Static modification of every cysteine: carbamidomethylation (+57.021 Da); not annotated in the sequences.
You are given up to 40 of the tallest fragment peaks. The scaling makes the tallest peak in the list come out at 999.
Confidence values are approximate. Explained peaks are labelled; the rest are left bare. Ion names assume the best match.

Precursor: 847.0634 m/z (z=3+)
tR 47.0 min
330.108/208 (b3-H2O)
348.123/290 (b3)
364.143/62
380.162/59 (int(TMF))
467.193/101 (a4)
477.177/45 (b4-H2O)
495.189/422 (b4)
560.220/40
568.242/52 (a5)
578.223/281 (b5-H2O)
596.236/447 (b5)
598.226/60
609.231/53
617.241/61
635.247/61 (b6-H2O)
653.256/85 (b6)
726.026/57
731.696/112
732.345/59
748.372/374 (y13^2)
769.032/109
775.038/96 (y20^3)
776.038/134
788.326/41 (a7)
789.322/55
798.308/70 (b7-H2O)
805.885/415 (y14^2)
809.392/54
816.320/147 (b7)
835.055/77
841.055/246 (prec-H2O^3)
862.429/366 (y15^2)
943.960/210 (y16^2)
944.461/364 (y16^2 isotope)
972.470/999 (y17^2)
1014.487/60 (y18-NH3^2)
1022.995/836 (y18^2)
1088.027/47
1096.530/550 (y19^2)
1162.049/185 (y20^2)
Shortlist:
1. DTMFTGYLDPVQAKDYFAEAEK: 90%
Modifications: none
Elemental formula: C115H167N25O38S
Monoisotopic mass: 2538.1625 Da
Intensity explained: 88%
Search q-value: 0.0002
Taxon: Mycobacterium phage

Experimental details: This sample is of Mycobacterium phage Bxb1 origin. The sample: material: purified phage particles; extract: SDS lysate, S-trap tryptic digest. Proteins were subjected to digestion with trypsin. Data acquired on timsTOF Pro 2.